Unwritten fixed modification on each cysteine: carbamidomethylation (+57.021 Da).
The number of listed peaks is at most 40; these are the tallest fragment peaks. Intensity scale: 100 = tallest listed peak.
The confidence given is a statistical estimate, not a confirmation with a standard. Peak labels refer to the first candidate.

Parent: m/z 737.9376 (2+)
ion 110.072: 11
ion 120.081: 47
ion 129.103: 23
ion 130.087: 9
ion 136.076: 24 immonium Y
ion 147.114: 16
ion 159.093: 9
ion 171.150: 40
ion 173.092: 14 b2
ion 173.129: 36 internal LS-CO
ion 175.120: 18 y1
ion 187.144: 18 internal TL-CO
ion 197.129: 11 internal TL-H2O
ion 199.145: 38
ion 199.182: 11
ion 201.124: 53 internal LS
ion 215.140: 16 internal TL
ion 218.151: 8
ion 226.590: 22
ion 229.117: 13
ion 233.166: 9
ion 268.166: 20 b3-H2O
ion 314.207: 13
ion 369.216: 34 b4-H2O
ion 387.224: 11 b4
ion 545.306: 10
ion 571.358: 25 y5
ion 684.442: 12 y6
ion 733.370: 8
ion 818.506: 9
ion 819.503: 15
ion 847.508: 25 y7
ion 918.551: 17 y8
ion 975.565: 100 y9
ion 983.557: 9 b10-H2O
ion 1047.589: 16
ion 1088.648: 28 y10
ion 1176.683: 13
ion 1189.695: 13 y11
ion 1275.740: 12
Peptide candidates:
1. ATLTIGAYLPLSVR - firm, 99%
PTMs: none; Calculated monoisotopic mass: 1473.8555 Da; Precursor mass error: +3.5 ppm; Share of listed intensity explained: 58%; Precursor neutral mass: 1473.861 Da; Stretches of unproven order: A1-T2, P10-V13

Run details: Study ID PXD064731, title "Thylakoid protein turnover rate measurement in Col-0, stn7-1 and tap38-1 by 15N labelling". Material from Arabidopsis thaliana was analysed. Recorded for this sample: strain: Col-0; genotype: wild type; treatment: 15N metabolic labelling. Protease: trypsin. Acquired on Orbitrap Exploris 240 with HCD.